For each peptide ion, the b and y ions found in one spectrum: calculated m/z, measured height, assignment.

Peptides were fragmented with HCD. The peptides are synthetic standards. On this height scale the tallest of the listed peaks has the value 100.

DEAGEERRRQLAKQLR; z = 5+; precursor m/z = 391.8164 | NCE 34
144.605 2 y2^2
175.119 100 y1
208.634 5 y3^2
245.077 45 b2
272.682 4 y4^2
288.203 80 y2
308.200 2 y5^2
316.114 3 b3
338.217 1 y8^3
390.251 3 y9^3
416.262 65 y3
442.285 43 y10^3
485.299 10 y11^3
506.822 3 y8^2
528.313 5 y12^3
544.357 14 y4
547.320 33 y13^3
570.999 7 y14^3
615.394 5 y5
728.478 2 y6
856.536 1 y7

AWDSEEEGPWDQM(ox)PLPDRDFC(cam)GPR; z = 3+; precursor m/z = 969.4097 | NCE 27
258.124 41 b2
373.151 23 b3
454.214 2 y7^2
460.183 6 b4
489.224 2 y4
511.727 1 y8^2
560.254 20 y9^2
589.225 8 b5
616.796 1 y10^2
636.292 9 y5
665.322 26 y11^2
718.268 10 b6
738.840 7 y12^2
802.869 27 y13^2
847.310 8 b7
860.383 14 y14^2
904.332 6 b8
907.420 4 y7
953.422 3 y15^2
1001.949 50 y16^2
1022.447 4 y8
1030.459 100 y17^2
1094.981 43 y18^2
1119.500 1 y9
1159.502 39 y19^2
1224.023 13 y20^2
1267.539 28 y21^2
1302.491 2 b11
1325.053 45 y22^2

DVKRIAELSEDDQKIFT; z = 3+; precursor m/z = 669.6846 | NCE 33
120.066 100 y1
215.103 23 b2
250.153 3 b4^2
267.134 95 y2
306.695 3 b5^2
342.214 5 b6^2
380.218 2 y3
406.735 30 b7^2
463.277 32 b8^2
499.299 13 b4
506.793 20 b9^2
508.313 16 y4
571.314 21 b10^2
612.383 10 b5
628.828 35 b11^2
636.372 9 y5
683.420 19 b6
686.341 55 b12^2
750.370 41 b13^2
751.398 35 y6
812.462 63 b7
814.418 44 b14^2
866.425 14 y7
870.960 39 b15^2
896.976 4 y15^2
925.547 31 b8
944.494 10 b16^2
1012.579 11 b9
1082.500 10 y9
1141.621 6 b10
1256.648 3 b11

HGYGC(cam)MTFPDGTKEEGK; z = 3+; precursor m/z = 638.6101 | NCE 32
147.113 6 y1
195.088 12 b2
204.134 15 y2
288.105 5 b5^2
333.177 6 y3
358.151 4 b3
374.695 10 y7^2
404.149 21 b7^2
415.172 5 b4
432.209 11 y8^2
462.219 7 y4
480.735 63 y9^2
554.269 11 y10^2
575.203 47 b5
590.314 7 y5
691.362 3 y6
706.244 31 b6
748.384 33 y7
807.291 40 b7
855.848 1 b15^2
863.411 22 y8
888.882 2 y16^2
954.360 17 b8
960.463 100 y9
1107.532 12 y10
1208.579 4 y11

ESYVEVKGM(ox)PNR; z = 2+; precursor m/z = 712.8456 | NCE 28
175.119 25 y1
380.145 62 b3
386.215 38 y3
473.742 12 y8^2
479.214 38 b4
523.277 50 y9^2
590.271 100 y5
604.808 25 y10^2
608.256 50 b5
648.324 38 y11^2
707.325 25 b6
718.366 75 y6
817.435 50 y7
946.477 75 y8
1045.546 25 y9

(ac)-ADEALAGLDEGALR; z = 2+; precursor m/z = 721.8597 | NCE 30
175.119 5 y1
229.082 9 b2
288.203 5 y2
358.124 55 b3
359.240 3 y3
416.262 9 y4
429.162 100 b4
542.246 31 b5
545.304 13 y5
613.283 10 b6
660.331 19 y6
670.304 6 b7
773.415 10 y7
830.437 71 y8
901.474 53 y9
1014.558 21 y10
1085.595 6 y11

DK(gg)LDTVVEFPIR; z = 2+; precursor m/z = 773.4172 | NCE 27
175.119 7 y1
358.172 38 b2
385.256 48 y3
471.256 48 b3
532.324 39 y4
586.283 17 b4
661.367 41 y5
687.331 11 b5
715.904 17 y11^2
760.435 61 y6
786.399 28 b6
859.504 31 y7
885.468 15 b7
960.551 44 y8
1014.510 8 b8
1075.578 96 y9
1161.579 20 b9
1188.662 100 y10

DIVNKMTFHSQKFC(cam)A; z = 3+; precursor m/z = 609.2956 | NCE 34
229.118 100 b2
250.086 63 y2
328.187 11 b3
397.154 13 y3
439.203 18 y7^2
442.230 3 b4
475.244 3 b8^2
512.737 3 y8^2
525.249 18 y4
543.774 2 b9^2
563.261 5 y9^2
587.290 4 b10^2
628.781 8 y10^2
653.308 7 y5
692.829 16 y11^2
701.365 6 b6
715.366 4 b12^2
740.340 21 y6
749.850 16 y12^2
799.384 20 y13^2
802.413 5 b7
877.398 11 y7
949.481 3 b8
1024.467 5 y8
1125.515 6 y9
1256.555 3 y10

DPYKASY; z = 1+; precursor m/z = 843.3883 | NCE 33
213.087 57 b2
376.150 94 b3
468.245 100 y4
504.245 39 b4
575.282 89 b5
662.314 44 b6
728.361 60 y6

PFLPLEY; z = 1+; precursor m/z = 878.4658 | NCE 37
182.081 18 y1
245.128 100 b2
311.124 17 y2
358.213 24 b3
424.208 10 y3
455.265 15 b4
521.261 45 y4
568.349 2 b5
634.345 5 y5

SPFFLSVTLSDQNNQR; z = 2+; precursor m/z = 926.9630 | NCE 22
175.119 7 y1
185.092 4 b2
303.178 7 y2
332.160 15 b3
417.220 7 y3
479.229 25 b4
531.263 12 y4
592.313 47 b5
659.322 17 y5
679.345 17 b6
687.852 2 y12^2
761.386 18 y13^2
774.349 31 y6
778.413 20 b7
834.921 8 y14^2
861.381 88 y7
879.461 16 b8
883.447 3 y15^2
974.465 46 y8
992.545 13 b9
1075.513 100 y9
1079.577 7 b10
1174.581 28 y10
1194.604 5 b11
1261.613 63 y11
1322.663 4 b12
1374.697 22 y12
1436.706 2 b13
1521.766 10 y13
1550.749 2 b14
1668.834 2 y14
1678.807 2 b15

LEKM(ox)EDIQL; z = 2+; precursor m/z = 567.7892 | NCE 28
132.102 23 y1
243.134 84 b2
260.160 39 y2
371.229 4 b3
373.245 3 y3
381.671 33 b6^2
438.213 24 b7^2
446.726 46 y7^2
502.242 49 b8^2
511.247 2 y8^2
518.264 7 b4
647.307 16 b5
762.334 85 b6
764.349 1 y6
875.418 100 b7
892.444 32 y7
1003.477 23 b8
1021.487 10 y8

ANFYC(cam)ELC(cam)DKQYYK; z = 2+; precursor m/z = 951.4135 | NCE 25
147.113 25 y1
186.087 39 b2
310.176 55 y2
333.156 65 b3
473.239 38 y3
496.219 7 b4
601.298 25 y4
656.250 7 b5
703.808 19 y10^2
715.297 9 b11^2
729.393 34 y5
785.339 55 y11^2
796.829 13 b12^2
844.420 22 y6
858.873 100 y12^2
878.361 7 b13^2
898.376 11 b7
915.895 19 y13^2
1004.451 59 y7
1058.407 10 b8
1117.535 43 y8
1173.434 16 b9
1246.577 31 y9
1301.529 10 b10
1406.608 60 y10
1429.588 23 b11
1569.671 18 y11
1592.651 30 b12
1755.714 19 b13

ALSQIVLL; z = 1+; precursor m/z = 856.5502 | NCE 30
185.128 43 b2
245.186 13 y2
272.160 14 b3
400.219 94 b4
513.303 100 b5
612.372 54 b6
725.456 7 b7